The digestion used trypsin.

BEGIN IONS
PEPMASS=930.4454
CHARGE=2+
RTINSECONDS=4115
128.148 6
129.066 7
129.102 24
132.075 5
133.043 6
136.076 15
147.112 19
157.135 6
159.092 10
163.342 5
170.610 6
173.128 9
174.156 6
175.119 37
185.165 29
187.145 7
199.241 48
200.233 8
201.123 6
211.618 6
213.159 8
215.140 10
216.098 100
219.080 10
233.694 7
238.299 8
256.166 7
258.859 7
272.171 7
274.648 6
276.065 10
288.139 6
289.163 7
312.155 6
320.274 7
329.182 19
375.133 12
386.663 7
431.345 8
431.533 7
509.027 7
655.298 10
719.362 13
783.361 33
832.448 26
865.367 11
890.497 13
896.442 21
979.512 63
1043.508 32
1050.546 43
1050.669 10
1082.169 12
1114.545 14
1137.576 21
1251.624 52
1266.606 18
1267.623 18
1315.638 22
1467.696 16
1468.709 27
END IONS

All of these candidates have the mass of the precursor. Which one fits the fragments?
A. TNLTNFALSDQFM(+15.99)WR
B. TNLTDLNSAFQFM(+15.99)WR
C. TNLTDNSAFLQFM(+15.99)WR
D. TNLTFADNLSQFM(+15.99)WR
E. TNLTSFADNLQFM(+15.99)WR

Candidate C, TNLTDNSAFLQFM(+15.99)WR.

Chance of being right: 0.99
Annotated peaks: 159.092 -> W immonium; 175.119 -> y1; 216.098 -> b2; 312.155 -> b3-NH3; 329.182 -> b3; 655.298 -> y4; 719.362 -> y5-CH4SO; 783.361 -> y5; 832.448 -> y6-CH4SO; 896.442 -> y6; 979.512 -> y7-CH4SO; 1043.508 -> y7; 1050.546 -> y8-CH4SO; 1114.545 -> y8; 1137.576 -> y9-CH4SO; 1251.624 -> y10-CH4SO; 1315.638 -> y10; 1467.696 -> y12-CH4SO; 1468.709 -> y12-CH4SO isotope